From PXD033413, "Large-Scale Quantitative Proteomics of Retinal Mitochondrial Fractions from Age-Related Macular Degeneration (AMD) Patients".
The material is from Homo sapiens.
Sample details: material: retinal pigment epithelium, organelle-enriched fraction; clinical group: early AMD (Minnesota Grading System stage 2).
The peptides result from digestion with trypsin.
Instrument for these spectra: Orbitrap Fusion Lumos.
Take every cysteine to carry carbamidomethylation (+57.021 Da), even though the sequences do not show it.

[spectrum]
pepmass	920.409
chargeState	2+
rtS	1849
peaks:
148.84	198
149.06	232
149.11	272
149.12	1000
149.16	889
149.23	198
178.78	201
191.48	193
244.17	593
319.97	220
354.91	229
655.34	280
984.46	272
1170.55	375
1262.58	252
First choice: GTGTSEHWVDDEGPQPK
Posterior probability: 90%
Modified residues: none
Monoisotopic mass: 1838.8071 Da
Matched intensity: 28%
Bonds covered: 4 of 16
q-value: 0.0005
Protein match: Neurogenic locus notch homolog protein 2 (NOTCH2, Q04721)
Organism: Homo sapiens
Residues whose order the peaks leave open: G1-H7, V9-D11, E12-Q15, P16-K17
Labelled peaks:
y2: 244.17
y6: 655.34
y9: 984.46
y10: 1170.55